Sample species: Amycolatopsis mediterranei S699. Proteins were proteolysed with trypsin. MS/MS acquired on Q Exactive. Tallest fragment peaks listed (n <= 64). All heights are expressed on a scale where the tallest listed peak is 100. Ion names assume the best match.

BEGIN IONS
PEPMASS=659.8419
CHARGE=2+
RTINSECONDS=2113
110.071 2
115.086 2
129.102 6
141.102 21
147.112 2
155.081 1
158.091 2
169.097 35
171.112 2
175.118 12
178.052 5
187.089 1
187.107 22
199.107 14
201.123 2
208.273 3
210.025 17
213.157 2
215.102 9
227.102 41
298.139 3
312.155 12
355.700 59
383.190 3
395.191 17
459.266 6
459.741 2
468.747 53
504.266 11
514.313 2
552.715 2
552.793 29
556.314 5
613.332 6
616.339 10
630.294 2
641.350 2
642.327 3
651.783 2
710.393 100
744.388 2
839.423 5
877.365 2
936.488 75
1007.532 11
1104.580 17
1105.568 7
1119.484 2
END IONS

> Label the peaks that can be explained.
y1 (175.12), y4 (459.27), y5 (556.31), y7 (710.39), y7++ (355.70), y9 (936.49), y9++ (468.75), y10 (1007.53), y10++ (504.27), y11 (1104.58), y11++ (552.79), b2 (215.10), b3 (312.16), b4 (383.19), y1-NH3 (158.09), y9-H2O++ (459.74), a2 (187.11), internal PA-CO (141.10), internal PG (155.08), internal PA (169.10), internal PE-CO (199.11), internal PE (227.10), internal APE (298.14), internal PAPE (395.19)

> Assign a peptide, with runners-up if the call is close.
DVPAPEPGPGQVR (prob. 99%)

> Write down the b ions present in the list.
b2, b3 and b4.

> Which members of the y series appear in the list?
y1, y4, y5, y7, y9, y10 and y11.

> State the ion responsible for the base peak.
Ion y7 is the peak at m/z 710.393: the last 7 residues (PGPGQVR), charge 1+.

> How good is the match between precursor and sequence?
The calculated m/z equals 659.8411; accordingly, the error equals +1.2 ppm.